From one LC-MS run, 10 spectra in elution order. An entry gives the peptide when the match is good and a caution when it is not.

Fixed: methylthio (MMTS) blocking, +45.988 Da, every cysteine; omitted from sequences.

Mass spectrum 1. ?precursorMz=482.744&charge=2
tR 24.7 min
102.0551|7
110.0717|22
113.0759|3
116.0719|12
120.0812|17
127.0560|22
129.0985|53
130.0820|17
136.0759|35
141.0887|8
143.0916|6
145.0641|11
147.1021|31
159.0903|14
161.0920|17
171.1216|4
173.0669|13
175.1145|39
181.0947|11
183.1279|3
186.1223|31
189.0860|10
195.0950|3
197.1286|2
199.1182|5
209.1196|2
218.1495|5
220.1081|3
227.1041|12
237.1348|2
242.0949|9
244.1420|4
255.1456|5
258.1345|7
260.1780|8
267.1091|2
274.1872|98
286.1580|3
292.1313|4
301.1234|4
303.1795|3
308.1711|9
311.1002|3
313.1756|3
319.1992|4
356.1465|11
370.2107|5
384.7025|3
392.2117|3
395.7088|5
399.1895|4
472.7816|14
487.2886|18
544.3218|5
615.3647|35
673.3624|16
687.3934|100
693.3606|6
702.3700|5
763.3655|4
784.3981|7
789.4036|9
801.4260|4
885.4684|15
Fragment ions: y2 = 303.1795; y4 = 544.3218; y5 = 673.3624; y6 = 801.4260; b2 = 292.1313; y6-NH3 = 784.3981; y6-H2O 2+ = 392.2117; imm E = 102.0551; imm Y = 136.0759
Likeliest peptide: YQEQIQR, probability 55%

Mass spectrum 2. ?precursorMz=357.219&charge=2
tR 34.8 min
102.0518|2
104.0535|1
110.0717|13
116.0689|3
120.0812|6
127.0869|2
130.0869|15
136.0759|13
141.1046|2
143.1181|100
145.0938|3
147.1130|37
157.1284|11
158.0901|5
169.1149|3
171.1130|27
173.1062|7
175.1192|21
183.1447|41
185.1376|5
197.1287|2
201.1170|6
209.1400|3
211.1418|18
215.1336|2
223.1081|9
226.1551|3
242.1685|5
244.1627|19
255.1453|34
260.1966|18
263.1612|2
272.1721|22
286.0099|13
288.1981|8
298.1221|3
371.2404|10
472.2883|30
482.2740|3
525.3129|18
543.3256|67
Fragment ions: y1 = 175.1192; y2 = 272.1721; y3 = 371.2404; y4 = 472.2883; y5 = 543.3256; b2 = 171.1130; y1-NH3 = 158.0901; y2-NH3 = 255.1453; y5-H2O = 525.3129; y5-H2O 2+ = 263.1612; a2 = 143.1181; internal VP = 197.1287
Likeliest peptide: GLATVPR, probability 85%
PTMs: none | Matched intensity: 55% | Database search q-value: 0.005 | Order not shown by the fragments: G1-L2

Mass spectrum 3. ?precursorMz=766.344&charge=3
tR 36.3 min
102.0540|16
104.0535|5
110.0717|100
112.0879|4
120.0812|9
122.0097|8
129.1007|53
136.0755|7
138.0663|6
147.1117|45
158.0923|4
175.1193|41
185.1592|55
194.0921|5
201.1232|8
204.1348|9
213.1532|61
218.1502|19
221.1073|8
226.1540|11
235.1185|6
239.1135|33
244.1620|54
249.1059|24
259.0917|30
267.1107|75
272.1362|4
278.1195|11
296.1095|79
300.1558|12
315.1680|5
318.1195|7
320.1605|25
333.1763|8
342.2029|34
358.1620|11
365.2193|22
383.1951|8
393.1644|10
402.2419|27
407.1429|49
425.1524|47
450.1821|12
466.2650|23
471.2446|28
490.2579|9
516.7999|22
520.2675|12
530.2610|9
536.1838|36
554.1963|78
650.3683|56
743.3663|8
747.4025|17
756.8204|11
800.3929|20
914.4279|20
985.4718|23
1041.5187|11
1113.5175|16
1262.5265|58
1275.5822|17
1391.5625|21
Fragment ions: no assignments
Likeliest peptide: not identified

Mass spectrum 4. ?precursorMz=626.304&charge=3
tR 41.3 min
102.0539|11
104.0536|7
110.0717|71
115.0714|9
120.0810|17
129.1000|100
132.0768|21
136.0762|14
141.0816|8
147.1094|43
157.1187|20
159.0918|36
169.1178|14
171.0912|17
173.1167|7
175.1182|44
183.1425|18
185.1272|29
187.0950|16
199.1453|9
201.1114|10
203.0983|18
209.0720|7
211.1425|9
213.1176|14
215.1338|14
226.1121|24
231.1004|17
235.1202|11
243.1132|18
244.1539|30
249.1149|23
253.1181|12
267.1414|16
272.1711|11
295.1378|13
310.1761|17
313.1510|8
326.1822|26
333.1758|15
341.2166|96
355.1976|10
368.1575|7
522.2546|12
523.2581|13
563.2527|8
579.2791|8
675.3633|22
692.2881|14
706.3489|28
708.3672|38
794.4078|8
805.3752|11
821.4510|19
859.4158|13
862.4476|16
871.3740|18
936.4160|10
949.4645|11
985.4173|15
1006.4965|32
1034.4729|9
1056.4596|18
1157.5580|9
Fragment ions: y3 = 341.2166; y6 = 708.3672; y7 = 821.4510; b2 = 231.1004; b8 = 871.3740; b9 = 985.4173; b10 = 1056.4596; internal ETH = 368.1575; imm E = 102.0539; imm H = 110.0717
Likeliest peptide: TETHSLSDNALTEHPPK, probability 75%

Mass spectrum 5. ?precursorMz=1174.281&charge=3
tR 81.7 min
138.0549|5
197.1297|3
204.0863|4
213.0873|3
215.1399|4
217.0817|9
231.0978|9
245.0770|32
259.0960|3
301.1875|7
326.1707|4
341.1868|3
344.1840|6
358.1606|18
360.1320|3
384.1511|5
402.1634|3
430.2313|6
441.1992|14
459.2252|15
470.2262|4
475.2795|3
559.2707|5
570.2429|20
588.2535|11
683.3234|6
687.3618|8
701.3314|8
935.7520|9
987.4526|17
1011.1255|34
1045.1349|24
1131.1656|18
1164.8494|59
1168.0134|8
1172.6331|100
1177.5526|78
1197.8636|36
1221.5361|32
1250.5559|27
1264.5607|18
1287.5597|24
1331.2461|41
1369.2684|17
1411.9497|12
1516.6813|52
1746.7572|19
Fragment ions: no assignments
Likeliest peptide: unassigned

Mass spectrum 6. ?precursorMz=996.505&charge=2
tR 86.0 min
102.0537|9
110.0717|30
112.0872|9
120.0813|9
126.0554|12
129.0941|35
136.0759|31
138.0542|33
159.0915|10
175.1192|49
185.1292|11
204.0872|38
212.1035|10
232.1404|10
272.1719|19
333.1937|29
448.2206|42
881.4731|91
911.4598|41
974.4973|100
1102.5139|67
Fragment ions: no assignments
Likeliest peptide: none found

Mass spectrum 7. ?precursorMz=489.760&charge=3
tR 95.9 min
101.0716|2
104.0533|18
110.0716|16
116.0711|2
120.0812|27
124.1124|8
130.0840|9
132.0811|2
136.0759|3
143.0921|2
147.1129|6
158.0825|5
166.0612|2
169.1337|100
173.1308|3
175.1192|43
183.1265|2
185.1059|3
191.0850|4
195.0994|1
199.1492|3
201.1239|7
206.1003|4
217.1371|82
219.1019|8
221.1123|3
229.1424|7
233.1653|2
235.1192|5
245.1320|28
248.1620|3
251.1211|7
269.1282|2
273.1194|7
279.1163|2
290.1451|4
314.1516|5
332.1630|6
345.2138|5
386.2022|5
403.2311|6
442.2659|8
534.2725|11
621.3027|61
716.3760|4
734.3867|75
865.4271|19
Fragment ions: no assignments
Likeliest peptide: no confident match
Seems to contain ions of: LMISMLDR, 2+, precursor 489.76. Ions: y1 = 175.1192; b2 = 245.1320; y2 = 290.1451; y3 = 403.2311; y4 = 534.2725; y5 = 621.3027; y6 = 734.3867; y7 = 865.4271

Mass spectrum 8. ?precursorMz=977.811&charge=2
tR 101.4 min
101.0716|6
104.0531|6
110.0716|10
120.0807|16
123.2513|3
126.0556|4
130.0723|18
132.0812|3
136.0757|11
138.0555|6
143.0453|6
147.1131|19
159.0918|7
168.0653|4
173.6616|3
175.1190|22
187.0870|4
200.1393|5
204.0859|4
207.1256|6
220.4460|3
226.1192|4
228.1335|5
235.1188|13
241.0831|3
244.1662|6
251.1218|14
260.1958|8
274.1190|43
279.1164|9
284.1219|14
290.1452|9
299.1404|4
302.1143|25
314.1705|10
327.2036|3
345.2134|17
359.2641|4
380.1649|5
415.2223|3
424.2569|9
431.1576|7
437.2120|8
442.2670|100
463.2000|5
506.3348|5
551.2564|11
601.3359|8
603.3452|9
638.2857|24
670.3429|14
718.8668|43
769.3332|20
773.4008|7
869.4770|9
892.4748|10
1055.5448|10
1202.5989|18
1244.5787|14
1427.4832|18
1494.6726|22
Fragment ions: no assignments
Likeliest peptide: unassigned

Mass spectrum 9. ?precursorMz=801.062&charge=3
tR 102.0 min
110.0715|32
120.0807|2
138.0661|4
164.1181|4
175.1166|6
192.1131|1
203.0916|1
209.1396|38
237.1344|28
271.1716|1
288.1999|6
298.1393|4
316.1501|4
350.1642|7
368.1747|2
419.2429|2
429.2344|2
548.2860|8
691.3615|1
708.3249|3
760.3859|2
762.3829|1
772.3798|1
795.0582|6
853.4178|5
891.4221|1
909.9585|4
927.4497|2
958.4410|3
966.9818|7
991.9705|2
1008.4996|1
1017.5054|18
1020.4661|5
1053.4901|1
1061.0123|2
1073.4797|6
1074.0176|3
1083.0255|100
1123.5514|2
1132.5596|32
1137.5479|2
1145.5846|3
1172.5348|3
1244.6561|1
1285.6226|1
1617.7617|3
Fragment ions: no assignments
Likeliest peptide: no reliable match

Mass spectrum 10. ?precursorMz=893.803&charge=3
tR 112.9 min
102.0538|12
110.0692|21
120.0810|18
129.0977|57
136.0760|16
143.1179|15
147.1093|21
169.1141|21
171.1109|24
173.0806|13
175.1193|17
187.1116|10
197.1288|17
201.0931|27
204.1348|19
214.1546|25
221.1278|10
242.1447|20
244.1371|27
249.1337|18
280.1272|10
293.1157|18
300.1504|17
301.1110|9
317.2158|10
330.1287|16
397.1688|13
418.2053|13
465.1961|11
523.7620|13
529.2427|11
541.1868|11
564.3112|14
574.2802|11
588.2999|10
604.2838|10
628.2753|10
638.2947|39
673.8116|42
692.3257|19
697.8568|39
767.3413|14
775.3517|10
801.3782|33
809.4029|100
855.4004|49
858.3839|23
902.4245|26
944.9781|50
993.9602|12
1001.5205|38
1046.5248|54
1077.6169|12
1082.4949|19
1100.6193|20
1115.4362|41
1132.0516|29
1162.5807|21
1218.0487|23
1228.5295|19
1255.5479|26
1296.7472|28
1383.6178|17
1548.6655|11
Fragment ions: no assignments
Likeliest peptide: no peptide assigned

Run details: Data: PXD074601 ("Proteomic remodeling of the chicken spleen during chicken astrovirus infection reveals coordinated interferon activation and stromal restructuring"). The origin of the sample is Gallus gallus. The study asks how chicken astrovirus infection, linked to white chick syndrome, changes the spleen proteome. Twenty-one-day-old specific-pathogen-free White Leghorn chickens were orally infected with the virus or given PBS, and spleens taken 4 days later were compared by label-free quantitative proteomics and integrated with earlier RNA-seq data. Spleen homogenized in SDS buffer, FASP digestion with trypsin/LysC after TCEP reduction and MMTS alkylation; nanoAcquity UPLC RP-18 160 min gradient, Q Exactive, data-dependent top-12 MS/MS, label-free quantification. Sample conditions: strain: specific-pathogen-free White Leghorn; material: spleen; time: 4 days post-infection. The proteins were cleaved with trypsin. The data come from Q Exactive.